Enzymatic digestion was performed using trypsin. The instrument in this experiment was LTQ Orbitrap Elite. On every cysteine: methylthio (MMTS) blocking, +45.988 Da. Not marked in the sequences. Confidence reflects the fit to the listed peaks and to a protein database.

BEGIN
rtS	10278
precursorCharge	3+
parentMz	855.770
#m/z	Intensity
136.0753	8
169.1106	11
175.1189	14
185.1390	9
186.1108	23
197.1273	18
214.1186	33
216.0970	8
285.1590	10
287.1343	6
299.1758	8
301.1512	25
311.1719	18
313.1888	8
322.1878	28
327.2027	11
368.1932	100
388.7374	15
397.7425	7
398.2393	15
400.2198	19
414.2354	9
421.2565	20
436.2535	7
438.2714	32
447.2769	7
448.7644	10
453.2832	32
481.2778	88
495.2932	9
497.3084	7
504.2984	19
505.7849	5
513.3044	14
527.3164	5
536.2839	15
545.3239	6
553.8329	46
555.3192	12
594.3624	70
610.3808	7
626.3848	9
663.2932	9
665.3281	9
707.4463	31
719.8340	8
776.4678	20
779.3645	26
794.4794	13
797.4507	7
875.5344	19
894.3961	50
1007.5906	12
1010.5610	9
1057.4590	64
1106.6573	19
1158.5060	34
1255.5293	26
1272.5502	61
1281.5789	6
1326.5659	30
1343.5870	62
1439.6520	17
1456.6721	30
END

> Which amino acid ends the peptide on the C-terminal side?
Arginine, R.

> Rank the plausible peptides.
QGNSILLAVNVLANTYDNEDVFR
Certainty: 99%

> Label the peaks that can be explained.
m/z 136.08: immonium Y
m/z 175.12: y1
m/z 287.13: internal-ANT
m/z 313.19: internal-VNV
m/z 322.19: y2
m/z 327.20: internal-NVL
m/z 398.24: internal-LAVN
m/z 400.22: internal-LANT
m/z 421.26: y3
m/z 536.28: y4
m/z 663.29: y11-H2O²⁺
m/z 665.33: y5
m/z 719.83: y12-H2O²⁺
m/z 779.36: y6
m/z 797.45: b8
m/z 894.40: y7
m/z 1010.56: b10
m/z 1057.46: y8
m/z 1158.51: y9
m/z 1255.53: y10-NH3
m/z 1272.55: y10
m/z 1326.57: y11-NH3
m/z 1343.59: y11
m/z 1439.65: y12-NH3
m/z 1456.67: y12

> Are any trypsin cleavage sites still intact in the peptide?
Missed sites: 0.

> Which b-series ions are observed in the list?
b8 and b10.

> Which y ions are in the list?
y1, y2, y3, y4, y5, y6, y7, y8, y9, y10, y11 and y12.